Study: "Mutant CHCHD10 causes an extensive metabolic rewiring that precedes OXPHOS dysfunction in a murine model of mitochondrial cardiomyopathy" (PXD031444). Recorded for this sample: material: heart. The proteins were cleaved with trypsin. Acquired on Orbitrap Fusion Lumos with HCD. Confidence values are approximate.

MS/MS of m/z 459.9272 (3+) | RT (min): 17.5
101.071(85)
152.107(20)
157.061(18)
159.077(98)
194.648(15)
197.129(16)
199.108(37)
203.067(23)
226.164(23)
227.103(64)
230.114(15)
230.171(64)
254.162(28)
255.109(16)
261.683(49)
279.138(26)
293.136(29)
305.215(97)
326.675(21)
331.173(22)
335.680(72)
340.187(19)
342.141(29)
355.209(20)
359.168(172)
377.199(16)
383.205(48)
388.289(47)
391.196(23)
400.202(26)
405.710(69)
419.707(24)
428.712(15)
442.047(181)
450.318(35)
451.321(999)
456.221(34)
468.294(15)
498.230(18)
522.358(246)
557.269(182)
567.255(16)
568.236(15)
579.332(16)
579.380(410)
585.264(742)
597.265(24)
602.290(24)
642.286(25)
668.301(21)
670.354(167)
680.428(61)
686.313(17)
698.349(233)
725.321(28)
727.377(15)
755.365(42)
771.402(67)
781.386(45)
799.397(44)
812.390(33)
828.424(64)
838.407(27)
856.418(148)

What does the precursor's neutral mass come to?
1376.760 Da, obtained as 3 × (m/z − 1.00728).

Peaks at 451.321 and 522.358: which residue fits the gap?
Delta = 71.037; match: alanine (A) (residue mass 71.037).

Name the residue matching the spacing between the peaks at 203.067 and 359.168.
They sit 156.101 apart, and that matches arginine (R) (residue mass 156.101).

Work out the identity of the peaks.
y1 +K[+304.2071] 451.32 | y1²⁺ 226.16 | y2 +A 522.36 | y2²⁺ 261.68 | y3 +G 579.38 | y4 +T 680.43 | b2 +SD 203.07 | b3 +R 359.17 | b4 +P 456.22 | b5 +E 585.26 | b5²⁺ 293.14 | b6 +L 698.35 | b7 +T 799.40 | b7²⁺ 400.20 | b8 +G 856.42 | b8²⁺ 428.71 | b3-NH3 342.14 | b5-H2O 567.26 | b5-NH3 568.24 | b7-H2O 781.39 | b7-H2O²⁺ 391.20 | b8-H2O 838.41 | b8-H2O²⁺ 419.71 | a3 331.17 | a5 557.27 | a6 670.35 | a7 771.40 | a8 828.42 | internal TG 159.08 | internal PE-CO 199.11 | internal PE 227.10 | internal TGA 230.11 | internal RP 254.16 | internal PEL 340.19 | internal RPE 383.21 | internal DRPE 498.23 | cleaved tag 305.22

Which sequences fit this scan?
1. SDRPELTGAK[+304.2071] (99%)

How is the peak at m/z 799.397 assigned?
Peak at m/z 799.397, assigned b7: the first 7 residues (SDRPELT), charge 1+.

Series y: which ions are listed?
y1, y2, y3 and y4.